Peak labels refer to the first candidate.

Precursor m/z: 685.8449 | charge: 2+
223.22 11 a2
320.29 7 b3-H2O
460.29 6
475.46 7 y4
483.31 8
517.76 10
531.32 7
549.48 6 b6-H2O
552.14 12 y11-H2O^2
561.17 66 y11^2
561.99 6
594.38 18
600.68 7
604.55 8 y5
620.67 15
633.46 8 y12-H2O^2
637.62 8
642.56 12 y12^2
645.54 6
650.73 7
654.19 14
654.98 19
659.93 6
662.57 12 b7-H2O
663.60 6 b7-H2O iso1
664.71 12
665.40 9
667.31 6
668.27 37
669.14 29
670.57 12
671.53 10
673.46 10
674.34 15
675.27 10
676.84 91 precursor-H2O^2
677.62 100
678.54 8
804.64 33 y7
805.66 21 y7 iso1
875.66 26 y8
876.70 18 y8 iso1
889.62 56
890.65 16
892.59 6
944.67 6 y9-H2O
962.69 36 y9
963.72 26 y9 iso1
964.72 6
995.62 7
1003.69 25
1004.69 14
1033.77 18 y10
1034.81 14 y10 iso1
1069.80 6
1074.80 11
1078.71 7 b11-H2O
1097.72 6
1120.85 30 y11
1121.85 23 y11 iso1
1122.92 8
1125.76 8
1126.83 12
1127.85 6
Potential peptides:
- SYSASALSEAEKK [0.99]
Chemical formula: C58H95N15O23 | Precursor error: +2.0 ppm | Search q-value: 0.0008 | From protein: Cytochrome P450-dependent monooxygenase (B2XCJ0) | Protein positions: 174-186 | Protein's organism: Selaginella moellendorffii

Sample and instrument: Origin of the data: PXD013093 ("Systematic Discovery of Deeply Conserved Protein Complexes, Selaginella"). The biological material was derived from Selaginella moellendorffii. Experimental condition: run type: fraction series; material: green tissue; extract: native protein extract, size exclusion chromatography; fraction: SEC fraction 23. Digestion protease: trypsin. For these measurements the instrument was Orbitrap Fusion Lumos. Fragment m/z values are accurate only to about 0.5.